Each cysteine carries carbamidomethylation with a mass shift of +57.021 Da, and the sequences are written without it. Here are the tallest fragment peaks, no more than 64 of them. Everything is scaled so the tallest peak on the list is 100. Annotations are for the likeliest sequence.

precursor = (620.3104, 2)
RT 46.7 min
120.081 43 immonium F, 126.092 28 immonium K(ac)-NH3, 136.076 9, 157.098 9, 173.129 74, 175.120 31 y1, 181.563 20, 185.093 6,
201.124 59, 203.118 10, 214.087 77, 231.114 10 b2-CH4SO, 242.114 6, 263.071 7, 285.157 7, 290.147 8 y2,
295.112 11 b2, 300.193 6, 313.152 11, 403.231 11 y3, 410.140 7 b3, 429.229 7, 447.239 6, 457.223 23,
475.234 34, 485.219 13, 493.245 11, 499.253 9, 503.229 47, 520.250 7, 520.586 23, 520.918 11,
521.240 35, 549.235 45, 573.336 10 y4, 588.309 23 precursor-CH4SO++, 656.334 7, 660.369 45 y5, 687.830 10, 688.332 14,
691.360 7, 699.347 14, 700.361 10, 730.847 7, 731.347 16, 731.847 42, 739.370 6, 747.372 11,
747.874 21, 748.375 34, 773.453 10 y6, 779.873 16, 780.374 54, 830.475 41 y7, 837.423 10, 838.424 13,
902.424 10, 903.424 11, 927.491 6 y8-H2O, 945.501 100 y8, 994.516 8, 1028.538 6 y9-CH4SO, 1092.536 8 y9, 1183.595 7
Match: FM(+15.99)DGLSK(+42.01)LDR
Assignment confidence: high, 99%
Formula: C53H86N14O18S | Monoisotopic mass: 1238.5965 Da | Precursor mass error: +7.8 ppm | Intensity explained: 31% | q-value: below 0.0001 | Species: Saccharomyces cerevisiae | Neutral mass: 1238.606 Da | Residues whose order the peaks leave open: none

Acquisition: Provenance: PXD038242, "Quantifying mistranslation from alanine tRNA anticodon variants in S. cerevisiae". Source organism: Saccharomyces cerevisiae. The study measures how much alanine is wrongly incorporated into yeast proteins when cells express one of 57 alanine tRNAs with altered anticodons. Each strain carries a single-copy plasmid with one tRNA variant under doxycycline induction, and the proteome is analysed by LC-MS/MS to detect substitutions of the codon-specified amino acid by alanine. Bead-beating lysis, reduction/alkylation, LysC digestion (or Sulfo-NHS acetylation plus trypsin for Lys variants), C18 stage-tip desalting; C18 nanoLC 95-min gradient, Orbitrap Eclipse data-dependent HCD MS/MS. Conditions of this sample: material: cells; medium: medium lacking leucine and uracil. Proteins were cut into peptides with trypsin. The mass spectrometer used was Orbitrap Eclipse, with HCD as the fragmentation method.